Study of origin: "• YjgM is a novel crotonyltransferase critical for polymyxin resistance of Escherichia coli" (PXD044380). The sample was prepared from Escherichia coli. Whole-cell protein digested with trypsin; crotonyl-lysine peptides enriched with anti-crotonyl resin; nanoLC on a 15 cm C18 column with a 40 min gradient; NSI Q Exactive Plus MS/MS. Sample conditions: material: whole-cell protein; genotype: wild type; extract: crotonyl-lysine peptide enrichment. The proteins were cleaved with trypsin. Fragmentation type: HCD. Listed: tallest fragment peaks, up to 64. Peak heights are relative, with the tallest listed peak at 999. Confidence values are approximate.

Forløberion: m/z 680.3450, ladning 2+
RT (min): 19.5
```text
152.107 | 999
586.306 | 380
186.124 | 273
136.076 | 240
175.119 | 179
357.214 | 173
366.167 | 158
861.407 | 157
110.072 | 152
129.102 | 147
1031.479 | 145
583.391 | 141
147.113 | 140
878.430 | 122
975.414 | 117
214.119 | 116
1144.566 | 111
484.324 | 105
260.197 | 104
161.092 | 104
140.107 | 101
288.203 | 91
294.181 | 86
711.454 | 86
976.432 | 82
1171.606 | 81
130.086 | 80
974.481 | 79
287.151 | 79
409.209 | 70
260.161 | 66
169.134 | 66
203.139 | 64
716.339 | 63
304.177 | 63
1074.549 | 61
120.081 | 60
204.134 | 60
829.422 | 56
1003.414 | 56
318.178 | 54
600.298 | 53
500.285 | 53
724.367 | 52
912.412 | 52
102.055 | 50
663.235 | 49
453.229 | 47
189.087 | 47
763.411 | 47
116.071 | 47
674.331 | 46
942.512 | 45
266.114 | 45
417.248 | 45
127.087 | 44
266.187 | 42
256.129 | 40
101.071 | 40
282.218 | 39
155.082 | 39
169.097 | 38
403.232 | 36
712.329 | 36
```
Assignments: 147.11 is y1 +K, 260.20 is y2 +L, 878.43 is y8, 1074.55 is y9 +K(+68.03), 1171.61 is y10 +P, 586.31 is y10²⁺, 189.09 is b2 +TS, 129.10 is y1-H2O, 130.09 is y1-NH3, 861.41 is y8-NH3, 161.09 is a2, 409.21 is internal-PK(+68.03)D, 102.06 is Imm-E
Top hit: TSPK(+68.03)DMTAAELK
P(correct): 90%
Modifications: crotonylation on K4; Elemental formula: C58H98N14O21S; Error: +0.2 ppm; Share of listed intensity explained: 23%; Backbone bonds with an ion: 5 of 11; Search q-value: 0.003; Source protein: Aspartate--tRNA ligase (aspS, Q8XCI7); Protein's organism: Escherichia coli; Precursor neutral mass: 1358.675 Da; Order not shown by the fragments: T1-S2, D5-E10